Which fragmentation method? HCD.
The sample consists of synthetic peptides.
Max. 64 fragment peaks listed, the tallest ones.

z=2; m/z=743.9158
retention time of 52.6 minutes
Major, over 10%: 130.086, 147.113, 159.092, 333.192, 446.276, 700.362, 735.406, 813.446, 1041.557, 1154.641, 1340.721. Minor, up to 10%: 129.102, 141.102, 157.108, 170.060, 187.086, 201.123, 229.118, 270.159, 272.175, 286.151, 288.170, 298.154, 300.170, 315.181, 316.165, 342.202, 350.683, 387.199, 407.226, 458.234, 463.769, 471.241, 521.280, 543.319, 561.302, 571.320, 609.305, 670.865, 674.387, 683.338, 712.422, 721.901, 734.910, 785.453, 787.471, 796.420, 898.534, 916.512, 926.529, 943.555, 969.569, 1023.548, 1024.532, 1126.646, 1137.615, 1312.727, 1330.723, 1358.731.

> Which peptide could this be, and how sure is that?
1) RETALEILDLWK (99%)

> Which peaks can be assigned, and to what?
129.102 y1-H2O
130.086 y1-NH3
147.113 y1
159.092 immonium W
201.123 LD-CO internal
229.118 LD internal
272.175 LW-CO internal
286.151 b2
300.170 LW internal
315.181 y2-H2O
316.165 y2-NH3
333.192 y2
342.202 ILD internal
350.683 b6++
387.199 b3
407.226 b7++
446.276 y3
458.234 b4
463.769 b8++
521.280 b9++
561.302 y4
571.320 b5
670.865 b11++
674.387 y5
683.338 b6-NH3
700.362 b6
734.910 prec-H2O++
735.406 prec-NH3++
785.453 a7
787.471 y6
796.420 b7-NH3
813.446 b7
898.534 a8
916.512 y7
926.529 b8
1023.548 b9-H2O
1024.532 b9-NH3
1041.557 b9
1126.646 a10
1137.615 b10-NH3
1154.641 b10
1312.727 a11
1330.723 y11
1340.721 b11